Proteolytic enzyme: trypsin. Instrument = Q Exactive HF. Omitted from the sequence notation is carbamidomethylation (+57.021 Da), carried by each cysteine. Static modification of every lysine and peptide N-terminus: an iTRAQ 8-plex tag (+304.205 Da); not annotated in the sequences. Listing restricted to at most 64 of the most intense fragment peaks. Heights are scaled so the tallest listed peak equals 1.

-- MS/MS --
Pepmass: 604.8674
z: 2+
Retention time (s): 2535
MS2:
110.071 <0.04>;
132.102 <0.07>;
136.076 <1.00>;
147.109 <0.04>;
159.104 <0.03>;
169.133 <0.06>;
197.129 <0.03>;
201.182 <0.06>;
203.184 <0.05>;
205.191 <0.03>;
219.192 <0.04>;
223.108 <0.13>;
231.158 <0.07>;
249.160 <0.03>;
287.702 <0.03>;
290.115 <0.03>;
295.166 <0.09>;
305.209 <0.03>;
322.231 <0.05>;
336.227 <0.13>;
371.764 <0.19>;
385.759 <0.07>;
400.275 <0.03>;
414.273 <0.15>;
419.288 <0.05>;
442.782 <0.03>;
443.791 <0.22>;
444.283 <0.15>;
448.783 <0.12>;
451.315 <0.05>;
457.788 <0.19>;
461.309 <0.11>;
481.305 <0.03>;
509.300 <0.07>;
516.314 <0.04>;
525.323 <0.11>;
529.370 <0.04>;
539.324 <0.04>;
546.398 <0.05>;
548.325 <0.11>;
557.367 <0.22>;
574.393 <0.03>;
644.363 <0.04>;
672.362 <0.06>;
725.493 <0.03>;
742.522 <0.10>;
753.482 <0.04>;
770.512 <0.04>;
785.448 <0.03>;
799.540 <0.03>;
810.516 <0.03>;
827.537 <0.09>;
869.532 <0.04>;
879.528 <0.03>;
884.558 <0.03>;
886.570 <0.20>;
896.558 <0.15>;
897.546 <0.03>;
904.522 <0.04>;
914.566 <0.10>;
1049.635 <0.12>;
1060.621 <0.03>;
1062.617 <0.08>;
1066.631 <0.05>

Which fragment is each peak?
132.102 (y1 +I), 295.166 (y2 +Y), 461.309 (b1 +R), 574.393 (b2 +L), 770.512 (b4 +PV), 385.759 (b4(2+)), 827.537 (b5 +G), 414.273 (b5(2+)), 914.566 (b6 +S), 457.788 (b6(2+)), 539.324 (b7(2+) +Y), 557.367 (b2-17), 753.482 (b4-17), 810.516 (b5-17), 896.558 (b6-18), 897.546 (b6-17), 448.783 (b6-18(2+)), 1060.621 (b7-17), 546.398 (a2), 742.522 (a4), 799.540 (a5), 886.570 (a6), 169.133 (int. PV-28), 197.129 (int. PV), 136.076 (imm(Y)), 305.209 (cleaved tag)

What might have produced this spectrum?
RLPVGSYI (confidence 0.99)